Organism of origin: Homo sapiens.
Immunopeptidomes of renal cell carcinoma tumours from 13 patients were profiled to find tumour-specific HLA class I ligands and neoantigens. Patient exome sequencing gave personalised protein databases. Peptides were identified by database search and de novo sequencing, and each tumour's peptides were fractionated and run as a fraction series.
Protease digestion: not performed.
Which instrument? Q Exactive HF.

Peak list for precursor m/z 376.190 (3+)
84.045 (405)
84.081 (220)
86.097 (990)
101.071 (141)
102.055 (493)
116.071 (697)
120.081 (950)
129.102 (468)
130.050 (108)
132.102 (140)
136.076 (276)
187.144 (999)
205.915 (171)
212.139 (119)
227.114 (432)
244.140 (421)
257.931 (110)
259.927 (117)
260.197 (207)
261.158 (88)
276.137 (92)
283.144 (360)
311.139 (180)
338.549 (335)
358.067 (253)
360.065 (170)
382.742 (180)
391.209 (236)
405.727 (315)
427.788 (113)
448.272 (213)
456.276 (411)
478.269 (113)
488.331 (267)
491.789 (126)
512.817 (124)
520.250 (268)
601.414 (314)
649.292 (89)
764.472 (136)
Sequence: SRFEEAM(+15.99)KL
Estimated confidence: 99%
Matched intensity: 42% | Cleavages seen: 6 of 8 | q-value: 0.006 | Protein: Guided entry of tail-anchored proteins factor CAMLG (CAMLG, P49069) | Protein positions: 157-165 | Residues the ladder does not order: S1-R2, A6-M7
Annotation:
Imm-E-H2O 84.045
Imm-K-NH3 84.081
Imm-L/I 86.097
Imm-E 102.055
Imm-F 120.081
y1 132.102
b2-NH3 227.114
b2 244.140
y2 260.197
b3 391.209
y4 478.269
b4 520.250
b5 649.292